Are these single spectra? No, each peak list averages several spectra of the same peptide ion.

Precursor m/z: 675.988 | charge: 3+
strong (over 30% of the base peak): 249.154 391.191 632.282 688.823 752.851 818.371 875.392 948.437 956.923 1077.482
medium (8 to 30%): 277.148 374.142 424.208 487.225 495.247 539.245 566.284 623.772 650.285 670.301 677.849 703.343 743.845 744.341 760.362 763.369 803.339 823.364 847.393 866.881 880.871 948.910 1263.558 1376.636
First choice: IYNMQLWETSGHAANYK, probability 0.99
Modifications: none | Share of listed intensity explained: 93% | Bond coverage: 14 of 16 | Stretches of unproven order: N15-K17
Marked peaks:
875.392,y15++
948.437,y9
956.923,y16++
752.851,y13++
688.823,y12++
818.371,y14++
632.282,y11++
249.154,a2
1077.482,y10
391.191,b3
760.362,y7
374.142,int(NMQ)
744.341,y13-NH3++
847.393,y8
1263.558,y11
277.148,b2
866.881,y15-NH3++
539.245,y10++
566.284,y5
487.225,int(NMQL)
495.247,y4
650.285,b5
670.301,precursor-NH3+++
763.369,b6
703.343,y6
424.208,y3
743.845,y13-H2O++
1376.636,y12
623.772,y11-NH3++

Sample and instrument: The specimen is from Zea mays. The spectra were recorded with CID fragmentation.